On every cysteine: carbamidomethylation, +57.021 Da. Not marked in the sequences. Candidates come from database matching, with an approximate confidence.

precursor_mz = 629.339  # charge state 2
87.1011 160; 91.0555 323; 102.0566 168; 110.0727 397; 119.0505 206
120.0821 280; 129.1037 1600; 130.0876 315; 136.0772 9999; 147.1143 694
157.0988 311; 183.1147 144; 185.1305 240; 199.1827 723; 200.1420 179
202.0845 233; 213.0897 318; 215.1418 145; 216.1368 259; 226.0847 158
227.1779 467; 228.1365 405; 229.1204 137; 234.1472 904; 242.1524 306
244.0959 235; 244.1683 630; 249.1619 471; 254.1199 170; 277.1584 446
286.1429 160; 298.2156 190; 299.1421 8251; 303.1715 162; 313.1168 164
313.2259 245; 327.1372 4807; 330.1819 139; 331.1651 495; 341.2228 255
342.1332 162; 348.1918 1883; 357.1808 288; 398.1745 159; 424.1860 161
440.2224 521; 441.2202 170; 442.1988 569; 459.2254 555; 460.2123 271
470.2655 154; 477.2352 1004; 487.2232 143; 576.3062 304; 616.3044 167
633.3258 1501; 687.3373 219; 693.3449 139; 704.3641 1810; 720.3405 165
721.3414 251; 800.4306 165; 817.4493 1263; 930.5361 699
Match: (ac)-N(deam)GINLILENSK
How sure: firm, 98%
Next best: none close
PTMs: acetylation on the N-terminus and deamidation on N1; Formula: C54H92N14O20; Calculated mass: 1256.6612 Da; Neutral mass: 1256.663 Da; Residues the ladder does not order: N1-I3
Assigned peaks: y3 at 348.19, y1-H2O at 129.10, y4 at 477.24, y2 at 234.15, y8 at 930.54, y1 at 147.11, b4 at 442.20, y4-H2O at 459.23, y3-NH3 at 331.17, y1-NH3 at 130.09, y4-NH3 at 460.21, y2-H2O at 216.14, imm. E at 102.06, b4-H2O at 424.19, y3-H2O at 330.18

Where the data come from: Organism of origin: Borreliella burgdorferi. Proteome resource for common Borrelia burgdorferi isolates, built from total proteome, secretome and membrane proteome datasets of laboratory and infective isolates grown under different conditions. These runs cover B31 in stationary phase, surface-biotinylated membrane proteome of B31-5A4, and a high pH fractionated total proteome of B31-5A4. Experimental condition: strain: B31; time: stationary phase; method: Q Exactive.